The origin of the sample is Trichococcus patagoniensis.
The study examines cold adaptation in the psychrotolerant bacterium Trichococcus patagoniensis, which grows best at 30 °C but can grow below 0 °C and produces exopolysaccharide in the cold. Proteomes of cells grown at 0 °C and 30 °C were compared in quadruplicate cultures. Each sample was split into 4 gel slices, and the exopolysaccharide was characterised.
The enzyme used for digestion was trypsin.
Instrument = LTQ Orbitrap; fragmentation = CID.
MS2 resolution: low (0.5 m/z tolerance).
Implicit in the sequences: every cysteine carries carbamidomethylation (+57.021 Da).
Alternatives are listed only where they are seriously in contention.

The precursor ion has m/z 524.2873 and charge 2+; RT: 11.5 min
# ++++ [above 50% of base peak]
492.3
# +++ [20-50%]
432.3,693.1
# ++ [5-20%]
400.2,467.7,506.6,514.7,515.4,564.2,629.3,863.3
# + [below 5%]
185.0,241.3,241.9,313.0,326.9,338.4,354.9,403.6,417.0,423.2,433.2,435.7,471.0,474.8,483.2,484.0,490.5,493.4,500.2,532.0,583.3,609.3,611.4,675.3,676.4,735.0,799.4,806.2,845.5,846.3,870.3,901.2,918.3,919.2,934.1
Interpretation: LAGIEM[Oxidation]NRK
Conf.: 99%
Molecular formula: C43H78N14O14S
Calculated monoisotopic mass: 1046.5543 Da
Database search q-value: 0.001
Protein match: Large ribosomal subunit protein bL20 (rplT, A0A2T5IQY7)
Position in protein: 85-93
Organism: Trichococcus patagoniensis
Observed mass: 1046.560 Da
Fragment assignments:
432.3 → y7 2+
693.1 → y5
467.7 → y8 2+
863.3 → y7
515.4 → p-H2O 2+
564.2 → y4
806.2 → y6
241.9 → b3
354.9 → b4
185.0 → b2
417.0 → y3
901.2 → b8
675.3 → y5-H2O